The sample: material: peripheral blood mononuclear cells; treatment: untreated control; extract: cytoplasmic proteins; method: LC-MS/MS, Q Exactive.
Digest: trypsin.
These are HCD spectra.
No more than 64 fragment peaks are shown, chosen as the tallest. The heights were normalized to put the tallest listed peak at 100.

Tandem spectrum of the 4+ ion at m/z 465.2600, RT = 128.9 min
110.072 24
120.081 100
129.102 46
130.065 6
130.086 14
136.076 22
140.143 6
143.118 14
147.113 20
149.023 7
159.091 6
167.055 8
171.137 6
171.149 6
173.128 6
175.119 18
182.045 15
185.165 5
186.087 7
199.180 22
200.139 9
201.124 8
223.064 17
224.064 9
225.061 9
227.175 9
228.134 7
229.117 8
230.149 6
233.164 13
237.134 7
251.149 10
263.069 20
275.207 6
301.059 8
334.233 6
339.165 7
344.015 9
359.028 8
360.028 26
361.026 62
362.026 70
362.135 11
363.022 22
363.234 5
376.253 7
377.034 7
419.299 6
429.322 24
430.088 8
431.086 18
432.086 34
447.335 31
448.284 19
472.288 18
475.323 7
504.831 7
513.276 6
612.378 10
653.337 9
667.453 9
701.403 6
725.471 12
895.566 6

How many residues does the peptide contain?
Number of residues: 17.

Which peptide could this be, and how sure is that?
DM(ox)VVGFANLGILHVTKK [very high, 99%]

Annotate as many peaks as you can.
imm(H) = 110.072, imm(F) = 120.081, y1-H2O = 129.102, y1-NH3 = 130.086, y1 = 147.113, b2 = 263.069, y2 = 275.207, b3 = 362.135, y6++ = 363.234, y3 = 376.253, y8++ = 448.284, y4 = 475.323, y9++ = 504.831, y5 = 612.378, y6 = 725.471, y8 = 895.566

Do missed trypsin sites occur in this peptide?
1 found, after K16.